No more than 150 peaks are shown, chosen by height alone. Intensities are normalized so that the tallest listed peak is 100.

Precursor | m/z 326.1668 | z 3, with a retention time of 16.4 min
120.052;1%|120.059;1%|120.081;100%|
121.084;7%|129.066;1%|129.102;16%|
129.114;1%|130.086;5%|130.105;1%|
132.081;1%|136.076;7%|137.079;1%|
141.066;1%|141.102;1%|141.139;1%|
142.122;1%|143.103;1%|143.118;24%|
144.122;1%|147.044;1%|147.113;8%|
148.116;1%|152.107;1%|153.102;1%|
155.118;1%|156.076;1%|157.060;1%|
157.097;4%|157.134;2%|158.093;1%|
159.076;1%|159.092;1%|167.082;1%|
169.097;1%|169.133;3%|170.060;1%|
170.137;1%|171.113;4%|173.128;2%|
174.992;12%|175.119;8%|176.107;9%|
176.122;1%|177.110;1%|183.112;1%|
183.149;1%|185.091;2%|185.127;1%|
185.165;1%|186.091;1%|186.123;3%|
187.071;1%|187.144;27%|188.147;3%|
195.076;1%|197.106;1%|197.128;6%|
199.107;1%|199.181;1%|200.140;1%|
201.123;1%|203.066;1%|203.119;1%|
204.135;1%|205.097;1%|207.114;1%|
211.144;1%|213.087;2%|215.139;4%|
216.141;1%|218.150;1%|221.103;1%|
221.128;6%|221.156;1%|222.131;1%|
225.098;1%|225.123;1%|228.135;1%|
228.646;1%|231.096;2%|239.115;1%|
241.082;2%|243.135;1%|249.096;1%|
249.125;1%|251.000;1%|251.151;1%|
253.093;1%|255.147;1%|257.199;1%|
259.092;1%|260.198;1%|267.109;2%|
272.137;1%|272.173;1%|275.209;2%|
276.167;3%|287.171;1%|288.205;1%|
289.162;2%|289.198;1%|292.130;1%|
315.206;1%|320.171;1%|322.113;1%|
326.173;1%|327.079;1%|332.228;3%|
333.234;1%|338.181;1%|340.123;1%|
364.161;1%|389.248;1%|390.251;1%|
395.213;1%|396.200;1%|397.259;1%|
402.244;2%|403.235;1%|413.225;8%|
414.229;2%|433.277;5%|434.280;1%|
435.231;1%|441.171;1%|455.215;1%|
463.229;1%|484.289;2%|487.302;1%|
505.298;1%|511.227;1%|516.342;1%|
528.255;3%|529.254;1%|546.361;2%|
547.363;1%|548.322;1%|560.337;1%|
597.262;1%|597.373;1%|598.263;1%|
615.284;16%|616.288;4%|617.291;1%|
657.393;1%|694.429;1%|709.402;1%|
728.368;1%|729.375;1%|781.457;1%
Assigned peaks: imm(F) (120.081) | imm(F)+i (121.084) | imm(R) (129.114) | y1-NH3 (158.093) | int LS-CO (173.128) | y1 (175.119) | y1+i (176.122) | int LS-H2O (183.112) | int TL-CO (187.144) | int TL-CO+i (188.147) | int TL-H2O (197.128) | int LS (201.123) | int SD (203.066) | y3²⁺ (207.114) | int TL (215.139) | int TL+i (216.141) | int HT-H2O (221.103) | a2 (221.128) | a2+i (222.131) | int DH-CO (225.098) | int HT (239.115) | b2 (249.125) | int DH (253.093) | y2 (276.167) | int SDH-H2O (322.113) | int SDH (340.123) | y3-H2O (395.213) | y3-NH3 (396.200) | y3 (413.225) | y3+i (414.229) | int SDHT (441.171) | y4-NH3 (511.227) | y4 (528.255) | y4+i (529.254) | y5 (615.284) | y5+i (616.288) | y5+2i (617.291) | y6 (728.368) | y6+i (729.375)
First choice: FTLSDHTR [secure]
Modifications: none
Elemental formula: C42H65N13O14
Calculated mass: 975.4774 Da
Mass error: +1.2 ppm
Explained intensity: 54%
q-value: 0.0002
Protein: WD repeat-containing protein 1 (WDR1, O93277)
Measured neutral mass: 975.479 Da

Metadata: The sample was taken from Gallus gallus. The sample: material: enrichment culture cell pellet from caecal digesta; treatment: 13C-labelled myo-inositol, 1 mM; dose: 1 mM; time: 8 hour incubation; medium: anaerobic minimal medium, 39 °C. Protease used: trypsin. Spectra were recorded on Q Exactive HF using HCD fragmentation.